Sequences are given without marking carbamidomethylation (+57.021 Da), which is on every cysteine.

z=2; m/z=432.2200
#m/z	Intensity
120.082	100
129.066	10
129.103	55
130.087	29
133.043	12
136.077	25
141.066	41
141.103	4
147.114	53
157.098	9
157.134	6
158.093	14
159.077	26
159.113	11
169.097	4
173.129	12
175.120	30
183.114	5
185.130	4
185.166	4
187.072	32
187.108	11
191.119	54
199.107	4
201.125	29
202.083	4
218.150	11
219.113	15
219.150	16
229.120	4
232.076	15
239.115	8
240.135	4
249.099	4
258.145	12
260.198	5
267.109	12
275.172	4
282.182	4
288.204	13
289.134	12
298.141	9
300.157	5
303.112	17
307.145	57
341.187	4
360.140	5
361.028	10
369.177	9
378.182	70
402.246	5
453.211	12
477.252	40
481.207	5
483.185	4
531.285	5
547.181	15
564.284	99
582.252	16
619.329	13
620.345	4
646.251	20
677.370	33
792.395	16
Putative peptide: ADLSVACK
Estimated probability: 99%
Mods: only the fixed ones
Formula: C35H62N10O13S
Monoisotopic mass: 862.4219 Da
Mass error: +4.2 ppm
Residues the ladder does not order: none
Fragment assignments: y1-H2O 129.103; y1-NH3 130.087; imm. C(cam) 133.043; y1 147.114; a2 159.077; b2 187.072; int. SVA-H2O 240.135; int. SVA 258.145; y2-H2O 289.134; b3 300.157; y2 307.145; b4-H2O 369.177; y3 378.182; y4 477.252; y5 564.284; y6 677.370; y7 792.395

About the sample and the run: Source organism: Arabidopsis thaliana. Sample conditions: strain: Col-0; genotype: wild type; material: seedlings (cotyledons); treatment: lincomycin; time: 6 days after sowing; extract: soluble protein fraction. The peptides come from proteins digested with trypsin. Mass spectrometer: Q Exactive.